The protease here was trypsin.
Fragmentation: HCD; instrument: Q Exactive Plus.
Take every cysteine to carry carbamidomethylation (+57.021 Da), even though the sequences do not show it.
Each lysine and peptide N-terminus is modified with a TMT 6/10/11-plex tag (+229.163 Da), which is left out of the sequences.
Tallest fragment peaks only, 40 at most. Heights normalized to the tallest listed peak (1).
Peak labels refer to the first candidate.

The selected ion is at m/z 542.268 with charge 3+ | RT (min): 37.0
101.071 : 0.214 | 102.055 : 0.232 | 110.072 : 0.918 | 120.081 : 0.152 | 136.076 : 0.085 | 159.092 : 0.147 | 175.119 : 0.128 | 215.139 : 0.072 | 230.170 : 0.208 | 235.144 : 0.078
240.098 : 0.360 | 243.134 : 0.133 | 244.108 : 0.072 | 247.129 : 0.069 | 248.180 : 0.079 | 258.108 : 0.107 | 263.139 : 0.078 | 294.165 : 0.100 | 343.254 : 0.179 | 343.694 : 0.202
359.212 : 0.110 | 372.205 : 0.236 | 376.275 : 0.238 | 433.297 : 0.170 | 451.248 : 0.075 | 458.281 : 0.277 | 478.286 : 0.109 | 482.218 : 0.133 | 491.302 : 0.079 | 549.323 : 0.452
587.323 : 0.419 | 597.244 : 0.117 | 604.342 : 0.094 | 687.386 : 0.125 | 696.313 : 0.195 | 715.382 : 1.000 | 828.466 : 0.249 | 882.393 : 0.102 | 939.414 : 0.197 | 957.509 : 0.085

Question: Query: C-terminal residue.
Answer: The residue is arginine (R).

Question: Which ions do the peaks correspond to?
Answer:
- y1, 175.119
- y3, 482.218
- y4, 597.244
- y5, 696.313
- y6, 882.393
- y7, 939.414
- b2, 478.286
- b3, 549.323
- b4^2+, 343.694
- b5^2+, 372.205
- imm H, 110.072
- imm F, 120.081
- imm W, 159.092
- cleaved tag, 230.170

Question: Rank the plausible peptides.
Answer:
#1 FTAHGWVDCFR (99%)